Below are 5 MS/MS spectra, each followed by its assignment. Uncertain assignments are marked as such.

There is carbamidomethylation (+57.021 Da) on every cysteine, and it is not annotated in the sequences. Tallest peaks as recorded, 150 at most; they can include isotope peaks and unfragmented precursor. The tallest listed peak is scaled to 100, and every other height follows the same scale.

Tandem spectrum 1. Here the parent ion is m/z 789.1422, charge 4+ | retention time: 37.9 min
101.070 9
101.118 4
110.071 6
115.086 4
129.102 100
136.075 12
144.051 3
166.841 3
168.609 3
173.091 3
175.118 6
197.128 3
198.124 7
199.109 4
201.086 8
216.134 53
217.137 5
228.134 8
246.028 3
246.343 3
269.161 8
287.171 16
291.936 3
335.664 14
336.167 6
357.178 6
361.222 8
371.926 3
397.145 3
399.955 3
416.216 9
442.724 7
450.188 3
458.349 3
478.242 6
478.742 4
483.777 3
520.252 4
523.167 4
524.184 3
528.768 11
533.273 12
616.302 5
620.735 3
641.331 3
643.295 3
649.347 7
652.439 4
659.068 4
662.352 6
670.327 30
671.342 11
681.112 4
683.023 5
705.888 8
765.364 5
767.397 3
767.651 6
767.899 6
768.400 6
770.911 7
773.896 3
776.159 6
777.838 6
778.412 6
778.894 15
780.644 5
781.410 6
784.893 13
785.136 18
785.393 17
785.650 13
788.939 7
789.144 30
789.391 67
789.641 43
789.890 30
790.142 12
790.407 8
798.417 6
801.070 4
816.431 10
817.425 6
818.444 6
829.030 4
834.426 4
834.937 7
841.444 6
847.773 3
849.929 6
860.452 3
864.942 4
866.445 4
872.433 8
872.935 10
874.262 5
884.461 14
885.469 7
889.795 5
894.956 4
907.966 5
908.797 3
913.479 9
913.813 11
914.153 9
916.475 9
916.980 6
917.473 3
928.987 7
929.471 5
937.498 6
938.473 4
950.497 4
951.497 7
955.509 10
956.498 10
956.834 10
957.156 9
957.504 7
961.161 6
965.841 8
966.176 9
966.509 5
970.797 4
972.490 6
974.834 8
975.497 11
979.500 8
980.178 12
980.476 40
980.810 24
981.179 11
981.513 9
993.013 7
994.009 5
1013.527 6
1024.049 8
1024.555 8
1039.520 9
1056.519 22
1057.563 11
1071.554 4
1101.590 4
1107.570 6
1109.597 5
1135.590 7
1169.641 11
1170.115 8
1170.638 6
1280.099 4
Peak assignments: 789.391 is precursor++++ 13C, 216.134 is b2, 789.641 is precursor++++ 13C2, 789.144 is precursor++++, 789.890 is precursor++++ 13C3, 670.327 is y6, 1056.519 is y10, 287.171 is b3, 335.664 is y6++, 784.893 is precursor-NH3++++, 136.075 is imm Y, 533.273 is y5, 528.768 is y10++, 816.431 is b8, 416.216 is b4, 101.070 is imm Q, 916.475 is y16++, 1039.520 is y10-NH3, 269.161 is b3-H2O, 979.500 is b9, 361.222 is y3, 705.888 is y13++, 834.937 is y15++, 442.724 is y8++, 1135.590 is b20++, 198.124 is b2-H2O, 649.347 is y12++, 175.118 is y1, 916.980 is y16++ 13C, 478.242 is y9++, 336.167 is y6++ 13C, 110.071 is imm H, 798.417 is b8-H2O, 217.137 is b2 13C, 616.302 is b6, 683.023 is y18+++, 889.795 is y23+++, 199.109 is b2-NH3, 478.742 is y9++ 13C, 866.445 is y8-H2O, 520.252 is y10-NH3++
Peptide: SKAEAESLYQSKYEELQITAGR(cit)HGDSVR - 35%; or SKAEAESLYQSKYEELQ(deam)ITAGRHGDSVR - 35%; or SKAEAESLYQSKYEELQITAGRHGDSVR picked at isotope +1 - 10%; or SKAEAESLYQ(deam)SKYEELQITAGRHGDSVR - 5%
From protein: Keratin, type II cytoskeletal 1 (KRT1, P04264); Precursor neutral mass: 3152.540 Da

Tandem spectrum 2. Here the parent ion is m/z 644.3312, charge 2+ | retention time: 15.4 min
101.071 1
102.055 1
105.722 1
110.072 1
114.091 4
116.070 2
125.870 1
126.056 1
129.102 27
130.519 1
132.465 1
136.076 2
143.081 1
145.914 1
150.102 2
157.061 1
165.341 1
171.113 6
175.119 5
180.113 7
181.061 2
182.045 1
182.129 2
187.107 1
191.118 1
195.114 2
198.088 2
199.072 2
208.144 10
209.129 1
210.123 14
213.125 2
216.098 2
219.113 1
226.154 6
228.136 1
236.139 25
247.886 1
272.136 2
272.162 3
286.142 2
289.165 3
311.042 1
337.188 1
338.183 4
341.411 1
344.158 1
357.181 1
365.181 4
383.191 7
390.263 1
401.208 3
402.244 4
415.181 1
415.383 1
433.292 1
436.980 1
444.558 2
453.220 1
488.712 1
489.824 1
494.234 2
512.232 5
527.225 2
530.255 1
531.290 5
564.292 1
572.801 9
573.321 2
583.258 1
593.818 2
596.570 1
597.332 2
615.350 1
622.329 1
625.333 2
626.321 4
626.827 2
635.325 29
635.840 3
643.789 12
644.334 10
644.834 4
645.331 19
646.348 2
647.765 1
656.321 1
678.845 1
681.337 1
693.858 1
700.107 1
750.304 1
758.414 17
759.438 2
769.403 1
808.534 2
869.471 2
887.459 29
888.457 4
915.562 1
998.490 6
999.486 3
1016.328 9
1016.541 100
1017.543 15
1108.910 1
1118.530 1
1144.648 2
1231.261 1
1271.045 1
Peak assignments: 635.325 is precursor-H2O++, 887.459 is y7, 758.414 is y6, 644.334 is precursor++, 572.801 is y9++, 383.191 is b3-H2O, 998.490 is y8-H2O, 531.290 is y4, 175.119 is y1, 512.232 is b4-H2O, 644.834 is precursor++ 13C, 402.244 is y3, 888.457 is y7 13C, 999.486 is y8-H2O 13C, 289.165 is y2, 401.208 is b3, 272.162 is b2, 272.136 is y2-NH3, 116.070 is a1, 625.333 is b5-H2O, 530.255 is b4, 564.292 is y9-NH3++, 102.055 is imm E
Peptide: (ac)-TKEEINELNR - 99%
Mods: acetylation on the N-terminus; Calculated monoisotopic mass: 1286.6466 Da; Explained intensity: 30%; Precursor neutral mass: 1286.648 Da

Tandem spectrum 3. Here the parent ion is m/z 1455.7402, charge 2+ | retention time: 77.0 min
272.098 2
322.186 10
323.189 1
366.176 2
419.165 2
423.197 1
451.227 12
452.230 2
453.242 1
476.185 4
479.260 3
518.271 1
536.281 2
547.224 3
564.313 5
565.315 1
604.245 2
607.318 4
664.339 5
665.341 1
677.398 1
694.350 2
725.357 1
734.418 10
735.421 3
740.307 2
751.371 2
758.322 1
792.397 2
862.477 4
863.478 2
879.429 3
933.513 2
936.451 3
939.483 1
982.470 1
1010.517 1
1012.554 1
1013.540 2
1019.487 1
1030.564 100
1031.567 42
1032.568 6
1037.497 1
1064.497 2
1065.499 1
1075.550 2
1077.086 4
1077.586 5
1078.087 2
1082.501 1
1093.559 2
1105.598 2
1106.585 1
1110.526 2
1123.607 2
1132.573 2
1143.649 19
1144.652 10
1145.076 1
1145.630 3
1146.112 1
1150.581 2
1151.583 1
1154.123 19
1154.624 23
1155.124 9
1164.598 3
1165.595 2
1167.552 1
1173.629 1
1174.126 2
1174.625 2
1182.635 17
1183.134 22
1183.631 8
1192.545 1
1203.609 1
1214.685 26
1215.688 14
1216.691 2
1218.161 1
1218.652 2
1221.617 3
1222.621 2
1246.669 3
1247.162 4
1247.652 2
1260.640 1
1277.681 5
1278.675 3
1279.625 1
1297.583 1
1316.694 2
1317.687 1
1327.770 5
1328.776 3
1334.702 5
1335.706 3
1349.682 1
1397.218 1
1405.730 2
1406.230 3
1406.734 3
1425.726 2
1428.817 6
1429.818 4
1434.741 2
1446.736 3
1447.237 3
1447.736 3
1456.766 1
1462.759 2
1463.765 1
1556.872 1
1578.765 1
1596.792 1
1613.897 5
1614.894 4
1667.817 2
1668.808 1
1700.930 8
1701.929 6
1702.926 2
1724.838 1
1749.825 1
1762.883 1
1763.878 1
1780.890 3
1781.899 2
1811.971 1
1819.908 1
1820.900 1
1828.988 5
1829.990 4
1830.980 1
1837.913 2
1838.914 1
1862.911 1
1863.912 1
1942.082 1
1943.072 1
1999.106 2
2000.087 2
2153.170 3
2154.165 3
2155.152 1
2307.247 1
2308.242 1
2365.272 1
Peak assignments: 1030.564 is y9, 1031.567 is y9 13C, 1214.685 is y11, 1154.624 is y23++ 13C, 1183.134 is y24++ 13C, 1143.649 is y10, 1154.123 is y23++, 1182.635 is y24++, 1215.688 is y11 13C, 451.227 is y3, 1144.652 is y10 13C, 734.418 is y6, 322.186 is y2, 1155.124 is y23++ 13C2, 1183.631 is y24++ 13C2, 1700.930 is y16, 1428.817 is y13, 1701.929 is y16 13C, 1032.568 is y9 13C2, 1613.897 is y15, 1327.770 is y12, 1828.988 is y17, 564.313 is y4, 1077.586 is y21++ 13C, 862.477 is y7, 1829.990 is y17 13C, 1614.894 is y15 13C, 1077.086 is y21++, 1429.818 is y13 13C, 476.185 is b6, 1247.162 is y26++ 13C, 1447.237 is precursor-H2O++ 13C, 1406.230 is y30++ 13C, 2153.170 is y21, 1328.776 is y12 13C, 2154.165 is y21 13C, 735.421 is y6 13C, 547.224 is b7, 1446.736 is precursor-H2O++, 479.260 is internal PGPGGL, 1246.669 is y26++, 1406.734 is y30++ 13C2, 1447.736 is precursor-H2O++ 13C2, 1405.730 is y30++, 1216.691 is y11 13C2, 1064.497 is b14-H2O, 604.245 is b8, 1174.126 is y24-NH3++, 419.165 is b5, 366.176 is internal PGPGG, 1999.106 is y19, 452.230 is y3 13C, 740.307 is b10-H2O, 1013.540 is y9-NH3, 272.098 is b4, 933.513 is y8, 1174.625 is y24-NH3++ 13C, 1078.087 is y21++ 13C2, 863.478 is y7 13C, 1702.926 is y16 13C2, 1105.598 is y22++, 677.398 is y5, 2308.242 is y23 13C, 1556.872 is y14, 1862.911 is b22-H2O, 1863.912 is b22-H2O 13C, 1082.501 is b14, 1192.545 is b15-H2O, 1811.971 is y17-NH3, 1942.082 is y18, 1218.161 is y25++, 2307.247 is y23, 1297.583 is b16, 1173.629 is y24-H2O++, 323.189 is y2 13C, 2155.152 is y21 13C2, 1943.072 is y18 13C, 453.242 is internal PGGLQ, 1065.499 is b14-H2O 13C, 1749.825 is b21-H2O, 565.315 is y4 13C, 758.322 is b10, 1397.218 is y30-NH3++, 1830.980 is y17 13C2, 1012.554 is y9-H2O
Peptide: (carb)-GGGGFGAGPGPGGLQSGQTIALPAQGLIEFR - 99%
Mods: carbamylation on the N-terminus; Calculated monoisotopic mass: 2909.4784 Da; Explained intensity: 81%; From protein: Transcriptional regulator protein Pur-beta (PURB, Q96QR8); Precursor neutral mass: 2909.466 Da

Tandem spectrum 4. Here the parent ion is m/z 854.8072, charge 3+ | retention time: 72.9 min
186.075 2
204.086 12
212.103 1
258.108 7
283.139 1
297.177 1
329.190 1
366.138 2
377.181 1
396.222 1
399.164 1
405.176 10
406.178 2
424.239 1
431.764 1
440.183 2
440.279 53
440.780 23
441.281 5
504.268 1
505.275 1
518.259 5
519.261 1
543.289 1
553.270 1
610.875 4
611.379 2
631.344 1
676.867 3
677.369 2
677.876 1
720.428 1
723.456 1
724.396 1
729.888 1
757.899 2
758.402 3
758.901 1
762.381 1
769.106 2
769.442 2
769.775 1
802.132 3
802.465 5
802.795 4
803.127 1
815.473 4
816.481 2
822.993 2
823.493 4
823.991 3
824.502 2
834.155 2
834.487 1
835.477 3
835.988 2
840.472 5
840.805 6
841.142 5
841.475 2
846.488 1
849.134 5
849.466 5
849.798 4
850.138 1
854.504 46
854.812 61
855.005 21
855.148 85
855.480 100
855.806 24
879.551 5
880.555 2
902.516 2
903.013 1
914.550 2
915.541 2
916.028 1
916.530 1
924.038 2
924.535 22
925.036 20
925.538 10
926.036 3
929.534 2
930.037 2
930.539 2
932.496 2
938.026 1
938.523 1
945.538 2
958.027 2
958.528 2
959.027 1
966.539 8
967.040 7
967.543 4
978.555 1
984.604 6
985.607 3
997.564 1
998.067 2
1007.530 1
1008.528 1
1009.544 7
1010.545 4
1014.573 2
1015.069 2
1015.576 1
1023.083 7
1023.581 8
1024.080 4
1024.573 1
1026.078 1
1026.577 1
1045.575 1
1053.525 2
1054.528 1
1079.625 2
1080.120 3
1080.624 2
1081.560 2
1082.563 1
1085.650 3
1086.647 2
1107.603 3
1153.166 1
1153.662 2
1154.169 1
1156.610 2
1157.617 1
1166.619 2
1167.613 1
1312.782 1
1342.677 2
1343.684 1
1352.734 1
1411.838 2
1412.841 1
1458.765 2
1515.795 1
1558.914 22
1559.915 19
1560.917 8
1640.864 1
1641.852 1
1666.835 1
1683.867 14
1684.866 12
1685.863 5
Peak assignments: 855.480 is precursor+++ 13C2, 855.148 is precursor+++ 13C, 854.812 is precursor+++, 440.279 is y8++, 440.780 is y8++ 13C, 1683.867 is b15, 1684.866 is b15 13C, 405.176 is b3, 1023.581 is y19++ 13C, 966.539 is y18++, 967.040 is y18++ 13C, 1023.083 is y19++, 258.108 is b2, 849.466 is precursor-NH3+++ 13C, 518.259 is b4, 849.134 is precursor-NH3+++, 802.465 is y22+++ 13C, 879.551 is y8, 1685.863 is b15 13C2, 441.281 is y8++ 13C2, 849.798 is precursor-NH3+++ 13C2, 967.543 is y18++ 13C2, 802.795 is y22+++ 13C2, 610.875 is y11++, 1024.080 is y19++ 13C2, 802.132 is y22+++, 1080.120 is y20++ 13C, 1079.625 is y20++, 769.442 is y21+++ 13C, 880.555 is y8 13C, 406.178 is b3 13C, 958.027 is y18-NH3++, 1153.662 is y21++ 13C, 611.379 is y11++ 13C, 958.528 is y18-NH3++ 13C, 1080.624 is y20++ 13C2, 1015.069 is y19-NH3++ 13C, 1014.573 is y19-NH3++, 1342.677 is b12, 902.516 is y16++, 769.106 is y21+++, 938.523 is y17++ 13C, 769.775 is y21+++ 13C2, 1153.166 is y21++, 903.013 is y16++ 13C, 329.190 is y3, 850.138 is precursor-NH3+++ 13C3, 959.027 is y18-NH3++ 13C2, 938.026 is y17++, 1015.576 is y19-NH3++ 13C2, 631.344 is b5, 1666.835 is b15-NH3, 1343.684 is b12 13C, 803.127 is y22+++ 13C3, 519.261 is b4 13C, 1024.573 is y19++ 13C3, 377.181 is a3, 431.764 is y8-NH3++, 1154.169 is y21++ 13C2
Peptide: (carb)-N(deam)VFIIGATNRPDIIDPAILRPGR - 90%
Mods: carbamylation on the N-terminus and deamidation on N1; Calculated monoisotopic mass: 2561.4078 Da; Explained intensity: 58%; From protein: Transitional endoplasmic reticulum ATPase (VCP, P55072); Precursor neutral mass: 2561.400 Da

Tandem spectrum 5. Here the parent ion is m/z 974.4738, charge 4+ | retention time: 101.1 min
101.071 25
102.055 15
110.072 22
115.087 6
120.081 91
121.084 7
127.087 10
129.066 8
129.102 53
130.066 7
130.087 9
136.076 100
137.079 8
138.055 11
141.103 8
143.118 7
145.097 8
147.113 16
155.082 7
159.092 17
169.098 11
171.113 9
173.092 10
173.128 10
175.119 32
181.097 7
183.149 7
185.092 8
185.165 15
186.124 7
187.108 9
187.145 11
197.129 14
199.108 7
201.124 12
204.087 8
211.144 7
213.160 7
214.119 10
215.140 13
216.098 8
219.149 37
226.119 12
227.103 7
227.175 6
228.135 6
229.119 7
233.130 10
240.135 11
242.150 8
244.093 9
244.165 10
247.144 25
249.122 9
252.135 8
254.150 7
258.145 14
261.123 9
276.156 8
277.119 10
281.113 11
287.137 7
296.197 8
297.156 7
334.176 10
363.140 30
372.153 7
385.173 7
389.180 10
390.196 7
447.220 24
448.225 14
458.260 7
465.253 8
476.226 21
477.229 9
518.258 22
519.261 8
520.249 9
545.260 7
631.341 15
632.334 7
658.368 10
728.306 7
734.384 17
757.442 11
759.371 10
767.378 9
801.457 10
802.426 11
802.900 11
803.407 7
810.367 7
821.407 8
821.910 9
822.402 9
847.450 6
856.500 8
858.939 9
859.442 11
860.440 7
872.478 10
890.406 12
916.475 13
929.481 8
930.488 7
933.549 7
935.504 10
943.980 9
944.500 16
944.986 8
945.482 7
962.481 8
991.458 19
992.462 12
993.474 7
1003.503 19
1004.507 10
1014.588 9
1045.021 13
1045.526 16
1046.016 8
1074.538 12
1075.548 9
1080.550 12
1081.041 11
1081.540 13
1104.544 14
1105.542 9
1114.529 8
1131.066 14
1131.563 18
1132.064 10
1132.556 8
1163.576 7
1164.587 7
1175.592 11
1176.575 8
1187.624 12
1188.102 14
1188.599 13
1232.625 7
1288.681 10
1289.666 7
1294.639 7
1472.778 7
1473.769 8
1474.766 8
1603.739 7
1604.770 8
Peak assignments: 136.076 is imm Y, 120.081 is imm F, 219.149 is a2, 175.119 is y1, 247.144 is b2, 101.071 is imm Q, 991.458 is y8, 1131.563 is y21++ 13C, 1045.526 is y19++ 13C, 102.055 is imm E, 1104.544 is y9, 1131.066 is y21++, 1045.021 is y19++, 890.406 is y7, 1187.624 is y22++, 1080.550 is y20++, 992.462 is y8 13C, 859.442 is y15++ 13C, 334.176 is b3, 759.371 is y6, 214.119 is internal GGV, 1132.064 is y21++ 13C2, 1105.542 is y9 13C, 943.980 is y17++, 858.939 is y15++, 216.098 is internal SGA, 137.079 is imm Y 13C, 1132.556 is y21++ 13C3, 242.150 is internal LAG, 810.367 is b9, 993.474 is y8 13C2, 1232.625 is y10, 121.084 is imm F 13C, 372.153 is internal AGNE
Peptide: FVSSSSSGAYGGGYGGVLTASDGLLAGNEKLTMQNLNDR picked at isotope +1 - 90%
Mods: none; Calculated monoisotopic mass: 3892.8538 Da; Explained intensity: 34%; From protein: Keratin, type I cytoskeletal 19 (KRT19, P08727); Precursor neutral mass: 3893.866 Da (M+1 peak)

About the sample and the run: The sample comes from Homo sapiens. Digest: trypsin. Peptide fragmentation: HCD.